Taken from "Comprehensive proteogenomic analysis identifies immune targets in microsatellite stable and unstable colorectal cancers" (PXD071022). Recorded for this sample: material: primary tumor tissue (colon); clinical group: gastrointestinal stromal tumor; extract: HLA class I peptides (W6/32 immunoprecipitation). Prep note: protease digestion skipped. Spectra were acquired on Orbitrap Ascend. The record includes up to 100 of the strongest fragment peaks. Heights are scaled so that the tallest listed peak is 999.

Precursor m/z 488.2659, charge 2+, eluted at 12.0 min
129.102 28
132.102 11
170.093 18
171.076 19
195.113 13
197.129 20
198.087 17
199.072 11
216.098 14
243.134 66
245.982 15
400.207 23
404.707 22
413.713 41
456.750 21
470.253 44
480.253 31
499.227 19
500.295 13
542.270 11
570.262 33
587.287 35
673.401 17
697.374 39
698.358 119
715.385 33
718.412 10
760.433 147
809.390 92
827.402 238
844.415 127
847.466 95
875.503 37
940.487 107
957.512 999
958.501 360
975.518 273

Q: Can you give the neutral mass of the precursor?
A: Take the m/z, subtract 1.00728, multiply what remains by 2, and you get 974.517 Da.

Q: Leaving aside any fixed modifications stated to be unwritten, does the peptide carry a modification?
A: None.

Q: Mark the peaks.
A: 132.102 -> y1 +L | 673.401 -> y6 | 760.433 -> y7 +S | 847.466 -> y8 +S | 216.098 -> b2 +QS | 587.287 -> b6 | 715.385 -> b7 +K | 243.134 -> y2-H2O | 198.087 -> b2-H2O | 199.072 -> b2-NH3 | 499.227 -> b5-NH3 | 570.262 -> b6-NH3 | 697.374 -> b7-H2O | 698.358 -> b7-NH3 | 827.402 -> b8-NH3 | 413.713 -> b8-H2O++ | 975.518 -> precursor

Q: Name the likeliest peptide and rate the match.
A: {"QSSGRAKEL": 0.99}